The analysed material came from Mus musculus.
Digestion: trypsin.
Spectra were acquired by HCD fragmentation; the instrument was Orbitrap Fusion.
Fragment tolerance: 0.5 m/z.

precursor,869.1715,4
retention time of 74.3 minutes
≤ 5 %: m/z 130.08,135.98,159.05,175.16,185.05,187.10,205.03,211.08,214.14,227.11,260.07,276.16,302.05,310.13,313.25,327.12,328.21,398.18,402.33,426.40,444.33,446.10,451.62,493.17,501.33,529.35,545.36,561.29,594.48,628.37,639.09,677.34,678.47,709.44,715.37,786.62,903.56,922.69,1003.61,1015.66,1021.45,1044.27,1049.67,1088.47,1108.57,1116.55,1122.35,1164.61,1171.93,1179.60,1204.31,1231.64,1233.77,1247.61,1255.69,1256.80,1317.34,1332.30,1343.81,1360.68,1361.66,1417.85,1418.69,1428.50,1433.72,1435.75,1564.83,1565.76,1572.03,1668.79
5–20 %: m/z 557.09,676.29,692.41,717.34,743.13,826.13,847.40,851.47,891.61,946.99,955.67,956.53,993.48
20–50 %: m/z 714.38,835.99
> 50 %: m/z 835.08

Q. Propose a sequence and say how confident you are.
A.
- VRAAMFPETLDEGM[Oxidation]QIPSTQFDAAHPTNVQR (firm)

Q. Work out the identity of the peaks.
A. 175.16 [y1], 398.18 [b4], 501.33 [a5], 529.35 [b5], 557.09 [y15^3+], 628.37 [y11^2+], 676.29 [b6], 677.34 [b6 iso1], 692.41 [y12^2+], 709.44 [b13^2+], 714.38 [y6], 715.37 [y6 iso1], 835.08 [y15^2+], 851.47 [y7], 891.61 [y16^2+], 903.56 [b16^2+], 955.67 [y17^2+], 993.48 [y9], 1003.61 [b9], 1108.57 [y10], 1116.55 [b10], 1179.60 [y21^2+], 1231.64 [b11], 1255.69 [y11], 1360.68 [b12], 1361.66 [b12 iso1], 1564.83 [b14], 1565.76 [b14 iso1], 1668.79 [y15]

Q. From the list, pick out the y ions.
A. y1, y6, y7, y9, y10, y11, y12, y15, y16, y17 and y21.

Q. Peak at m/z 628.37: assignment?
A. The peak at m/z 628.37 belongs to y11^2+, i.e. the last 11 residues (FDAAHPTNVQR), charge 2+.

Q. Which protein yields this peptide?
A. Catenin beta-1 (Ctnnb1, Q02248), residues 94 to 124.

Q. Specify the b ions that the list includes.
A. b4, b5, b6, b9, b10, b11, b12, b13, b14 and b16.